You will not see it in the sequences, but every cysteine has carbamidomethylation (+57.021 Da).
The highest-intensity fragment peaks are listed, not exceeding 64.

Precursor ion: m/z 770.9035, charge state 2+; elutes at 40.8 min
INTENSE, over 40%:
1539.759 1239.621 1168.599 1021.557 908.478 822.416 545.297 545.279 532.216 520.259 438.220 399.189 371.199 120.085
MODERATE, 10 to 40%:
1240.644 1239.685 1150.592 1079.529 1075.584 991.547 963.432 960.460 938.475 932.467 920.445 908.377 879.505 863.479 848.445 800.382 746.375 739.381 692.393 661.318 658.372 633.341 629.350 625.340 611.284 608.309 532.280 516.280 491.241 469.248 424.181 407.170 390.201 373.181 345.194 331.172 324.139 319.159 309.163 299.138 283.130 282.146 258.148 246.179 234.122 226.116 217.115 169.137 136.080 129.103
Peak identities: 246.179 (y2+ +VK), 545.297 (y5+ +PSD), 658.372 (y6+ +I), 908.478 (y8+ +SY), 1021.557 (y9+ +L), 1239.685 (y11+ +AF), 520.259 (b5+), 633.341 (b6+ +L), 129.103 (y1-H2O+), 1150.592 (y10-H2O+), 1075.584 (b10-H2O+), 399.189 (internal PSDV)
Top hit: MGIAFLSYIPSDVK (probable, 90%)
PTMs: none | Formula: C72H113N15O20S | Theoretical neutral mass: 1539.8007 Da | Mass error: -5.4 ppm | Cleavages seen: 6 of 13 | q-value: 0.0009 | Protein match: NAD(P)H-hydrate epimerase (TASK_LOCUS7381, A0A158R9J8) | Location: 108-121 | Measured neutral mass: 1539.792 Da | Residues the ladder does not order: M1-I3, A4-F5, S7-Y8, P10-D12, V13-K14

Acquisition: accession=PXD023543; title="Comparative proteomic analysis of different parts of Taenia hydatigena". The sample derives from Taenia hydatigena. Proteolysis: trypsin. Tandem mass spectra were obtained on TripleTOF 5600.